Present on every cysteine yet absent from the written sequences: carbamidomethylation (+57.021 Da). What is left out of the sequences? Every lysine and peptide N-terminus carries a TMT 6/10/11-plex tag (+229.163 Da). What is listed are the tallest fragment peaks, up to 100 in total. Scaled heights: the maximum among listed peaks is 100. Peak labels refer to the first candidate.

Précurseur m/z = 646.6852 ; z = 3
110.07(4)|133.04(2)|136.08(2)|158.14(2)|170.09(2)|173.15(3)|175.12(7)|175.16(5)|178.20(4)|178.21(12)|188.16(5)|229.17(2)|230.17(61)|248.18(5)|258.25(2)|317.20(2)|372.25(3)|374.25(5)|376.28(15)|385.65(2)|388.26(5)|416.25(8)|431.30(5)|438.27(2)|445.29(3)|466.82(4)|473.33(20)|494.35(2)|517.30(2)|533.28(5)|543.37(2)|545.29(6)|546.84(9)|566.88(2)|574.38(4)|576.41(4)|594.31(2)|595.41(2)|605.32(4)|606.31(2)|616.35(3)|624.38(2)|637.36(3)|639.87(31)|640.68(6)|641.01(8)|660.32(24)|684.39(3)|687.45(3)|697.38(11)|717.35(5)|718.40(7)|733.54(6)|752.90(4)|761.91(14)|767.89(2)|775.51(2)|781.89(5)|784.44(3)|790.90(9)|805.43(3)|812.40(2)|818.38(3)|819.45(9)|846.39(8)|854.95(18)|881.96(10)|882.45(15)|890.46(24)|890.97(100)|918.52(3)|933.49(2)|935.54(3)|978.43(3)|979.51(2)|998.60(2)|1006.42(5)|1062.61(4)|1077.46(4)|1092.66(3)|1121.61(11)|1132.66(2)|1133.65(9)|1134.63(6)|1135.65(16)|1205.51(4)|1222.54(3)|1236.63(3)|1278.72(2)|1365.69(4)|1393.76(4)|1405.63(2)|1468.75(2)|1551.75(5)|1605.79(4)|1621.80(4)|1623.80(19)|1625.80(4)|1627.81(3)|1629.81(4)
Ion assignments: 376.28: y1 +K, 733.54: y2 +K, 431.30: y3 2+ +Q, 466.82: y4 2+ +A, 1092.66: y5 +C, 546.84: y5 2+, 639.87: y7 2+ +GE, 1393.76: y8 +N[Deamidated], 697.38: y8 2+, 761.91: y9 2+ +E, 416.25: b1 +W, 545.29: b2 +E, 660.32: b3 +N[Deamidated], 717.35: b4 +G, 846.39: b5 +E, 1006.42: b6 +C, 1077.46: b7 +A, 1205.51: b8 +Q, 781.89: b9 2+ +K, 752.90: y9-H2O 2+, 388.26: a1, 517.30: a2, 978.43: a6, 640.68: p-H2O 3+, 641.01: p-NH3 3+, 133.04: immonium C(cam), 230.17: whole tag
Match: WEN[Deamidated]GECAQKK 99%
Modifications: deamidation on N3
Monoisotopic mass: 1937.0285 Da
Cleavages seen: 9 of 9
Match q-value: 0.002
Source protein: Beta-lactoglobulin (LGB, P02754)
Residues: 77-86
Organism: Bos taurus
Neutral mass: 1937.034 Da

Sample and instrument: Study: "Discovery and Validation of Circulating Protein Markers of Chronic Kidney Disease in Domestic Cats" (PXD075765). The sample originates from Felis catus. Protease for the digest: trypsin. The measurements were made on Orbitrap Fusion Lumos.